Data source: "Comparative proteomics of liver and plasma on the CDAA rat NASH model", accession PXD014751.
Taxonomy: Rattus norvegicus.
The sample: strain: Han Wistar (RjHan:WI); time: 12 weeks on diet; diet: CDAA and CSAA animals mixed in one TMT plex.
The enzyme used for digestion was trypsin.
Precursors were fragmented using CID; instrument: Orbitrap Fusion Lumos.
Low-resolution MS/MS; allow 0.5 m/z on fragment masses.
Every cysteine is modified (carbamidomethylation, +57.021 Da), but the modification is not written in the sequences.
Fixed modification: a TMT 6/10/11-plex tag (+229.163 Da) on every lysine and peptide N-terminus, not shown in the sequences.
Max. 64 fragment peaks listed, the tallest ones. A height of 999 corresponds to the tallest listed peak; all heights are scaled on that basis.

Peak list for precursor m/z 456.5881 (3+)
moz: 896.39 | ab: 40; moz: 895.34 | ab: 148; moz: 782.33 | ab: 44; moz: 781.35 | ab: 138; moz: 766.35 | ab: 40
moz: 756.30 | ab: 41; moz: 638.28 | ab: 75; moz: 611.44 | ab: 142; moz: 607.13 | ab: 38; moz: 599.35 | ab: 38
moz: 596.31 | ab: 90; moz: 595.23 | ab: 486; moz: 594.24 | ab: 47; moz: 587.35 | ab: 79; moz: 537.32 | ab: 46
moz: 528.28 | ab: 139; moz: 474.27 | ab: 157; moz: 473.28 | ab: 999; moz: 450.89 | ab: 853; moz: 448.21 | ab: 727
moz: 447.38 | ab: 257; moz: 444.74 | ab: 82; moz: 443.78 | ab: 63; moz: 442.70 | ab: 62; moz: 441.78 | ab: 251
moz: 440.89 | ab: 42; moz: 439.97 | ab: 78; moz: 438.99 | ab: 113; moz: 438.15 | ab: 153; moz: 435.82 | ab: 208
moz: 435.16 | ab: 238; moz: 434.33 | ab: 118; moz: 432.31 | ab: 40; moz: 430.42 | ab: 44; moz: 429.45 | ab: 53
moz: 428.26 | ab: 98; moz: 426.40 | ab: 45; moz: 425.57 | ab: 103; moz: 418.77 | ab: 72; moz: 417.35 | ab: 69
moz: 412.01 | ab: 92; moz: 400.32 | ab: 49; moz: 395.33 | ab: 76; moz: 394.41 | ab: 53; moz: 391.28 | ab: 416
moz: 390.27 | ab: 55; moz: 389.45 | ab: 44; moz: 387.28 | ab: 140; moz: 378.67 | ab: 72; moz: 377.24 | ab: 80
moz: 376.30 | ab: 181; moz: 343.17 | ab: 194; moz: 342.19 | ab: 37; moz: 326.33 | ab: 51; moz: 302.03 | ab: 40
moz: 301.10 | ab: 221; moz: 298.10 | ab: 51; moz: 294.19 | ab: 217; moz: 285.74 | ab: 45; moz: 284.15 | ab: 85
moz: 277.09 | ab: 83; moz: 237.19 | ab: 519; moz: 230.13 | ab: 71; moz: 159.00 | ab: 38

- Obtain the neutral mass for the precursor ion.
  Mass (neutral) 1366.742 Da, computed as (m/z − 1.00728) × 3.

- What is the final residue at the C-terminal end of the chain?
  Lysine (K)

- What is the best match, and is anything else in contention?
  1. M[Oxidation]AFWNPK | confident

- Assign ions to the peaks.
  immonium W (159.00) | y2²⁺ (237.19) | y3²⁺ (294.19) | y1 (376.30) | y4²⁺ (387.28) | b4²⁺ (391.28) | b2 or b5²⁺ (448.21) | prec-H2O³⁺ (450.89) | y2 (473.28) | y2 13C (474.27) | y3 (587.35) | b3 (595.23) | b3 13C (596.31) | b4 (781.35) | b4 13C (782.33) | b5 (895.34) | b5 13C (896.39)

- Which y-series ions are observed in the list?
  y1, y2, y3 and y4.

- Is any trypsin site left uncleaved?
  No missed sites.

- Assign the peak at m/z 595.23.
  m/z 595.23 is due to b3, that is, the first 3 residues (MAF), charge 1+.